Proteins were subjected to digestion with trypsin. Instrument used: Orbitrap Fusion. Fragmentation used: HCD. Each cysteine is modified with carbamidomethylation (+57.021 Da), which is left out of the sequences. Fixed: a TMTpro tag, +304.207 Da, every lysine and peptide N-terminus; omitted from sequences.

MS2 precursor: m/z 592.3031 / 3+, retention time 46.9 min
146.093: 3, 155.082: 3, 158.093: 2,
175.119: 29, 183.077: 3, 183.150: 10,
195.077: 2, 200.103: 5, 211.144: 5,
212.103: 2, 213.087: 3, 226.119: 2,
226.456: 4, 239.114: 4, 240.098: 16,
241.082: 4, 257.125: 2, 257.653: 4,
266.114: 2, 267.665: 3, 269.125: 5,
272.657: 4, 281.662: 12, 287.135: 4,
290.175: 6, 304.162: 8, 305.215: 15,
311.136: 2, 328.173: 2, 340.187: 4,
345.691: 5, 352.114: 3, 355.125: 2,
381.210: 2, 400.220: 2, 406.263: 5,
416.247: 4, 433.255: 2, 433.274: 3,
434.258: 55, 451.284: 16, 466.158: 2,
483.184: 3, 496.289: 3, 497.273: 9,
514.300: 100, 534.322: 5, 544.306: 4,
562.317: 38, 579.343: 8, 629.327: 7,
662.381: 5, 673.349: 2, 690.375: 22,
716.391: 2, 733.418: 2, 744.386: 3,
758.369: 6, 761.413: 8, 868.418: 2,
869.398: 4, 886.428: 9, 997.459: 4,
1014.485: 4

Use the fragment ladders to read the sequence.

At charge 3+, a precursor m/z of 592.3031 gives a neutral mass of 1773.887 Da.

y ions in order from the C-terminus, measured from water plus a proton (19.018):
y1 175.119: +156.101 = R
y2 304.162: +129.043 = E
y4 514.300: +210.138 = a gap, perhaps L/I + P
y5 629.327: +115.027 = D
y6 758.369: +129.042 = E
y7 886.428: +128.059 = Q
y8 1014.485: +128.057 = Q
Beyond the last y ion, up to the whole peptide (MH+): 760.41 = residues left unassigned

b-ion ladder, read starting at the N-terminus, from a single proton (1.007):
b1 434.258: +433.251 = E with the terminal +304.21
b2 562.317: +128.059 = Q
b3 690.375: +128.058 = Q
b4 761.413: +71.038 = A

The steps fix EQQAQQED(210.138 Da)ER, where a mass stands for residues that they leave open.

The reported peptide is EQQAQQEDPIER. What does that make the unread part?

210.138: PI, 210.137 by calculation
Peptide mass: 1773.882 Da (calculated).

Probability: 0.99
Annotated peaks: 175.119 [y1 +R] | 304.162 [y2 +E] | 514.300 [y4 +PI] | 257.653 [y4^2] | 629.327 [y5 +D] | 758.369 [y6 +E] | 886.428 [y7 +Q] | 1014.485 [y8 +Q] | 434.258 [b1 +E] | 562.317 [b2 +Q] | 690.375 [b3 +Q] | 761.413 [b4 +A] | 158.093 [y1-NH3] | 287.135 [y2-NH3] | 400.220 [y3-NH3] | 496.289 [y4-H2O] | 497.273 [y4-NH3] | 868.418 [y7-H2O] | 869.398 [y7-NH3] | 997.459 [y8-NH3] | 544.306 [b2-H2O] | 673.349 [b3-NH3] | 744.386 [b4-NH3] | 406.263 [a1] | 534.322 [a2] | 662.381 [a3] | 733.418 [a4] | 183.150 [internal-PI-CO] | 200.103 [internal-QA] | 211.144 [internal-PI] | 213.087 [internal-DP] | 257.125 [internal-QQ] | 340.187 [internal-PIE] | 305.215 [cleaved tag]